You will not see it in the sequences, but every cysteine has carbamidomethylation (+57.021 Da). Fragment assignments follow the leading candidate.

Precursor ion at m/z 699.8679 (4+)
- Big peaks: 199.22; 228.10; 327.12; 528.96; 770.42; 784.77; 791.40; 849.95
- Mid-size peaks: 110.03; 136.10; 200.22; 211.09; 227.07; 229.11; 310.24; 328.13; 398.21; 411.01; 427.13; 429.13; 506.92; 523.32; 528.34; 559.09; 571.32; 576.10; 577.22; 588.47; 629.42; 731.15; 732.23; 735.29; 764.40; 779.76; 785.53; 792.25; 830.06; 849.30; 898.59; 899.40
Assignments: y6 (731.15); y10²⁺ (528.34); y13²⁺ (735.29); y14²⁺ (784.77); y15²⁺ (849.30); y16²⁺ (898.59); y21³⁺ (791.40); b2 (228.10); b3 (327.12); b5 (523.32); b2-NH3 (211.09); a4 (398.21); imm(H) (110.03); imm(Y) (136.10)
Sequence: VQVVPESDM[Oxidation]VEVYLHPGAVVFGRPR
Confidence: firm, 99%
Precursor error: -0.1 ppm
Precursor neutral mass: 2795.442 Da

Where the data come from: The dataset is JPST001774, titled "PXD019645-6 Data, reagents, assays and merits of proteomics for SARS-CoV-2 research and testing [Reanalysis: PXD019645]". Cell line lysates digested to peptides, analysed on an Orbitrap Fusion Lumos; includes stable isotope labelled and PRM assays; these runs are reprocessed search results. Cleavage enzyme: trypsin. Measured on Orbitrap Fusion Lumos. Fragment m/z values are accurate only to about 0.5.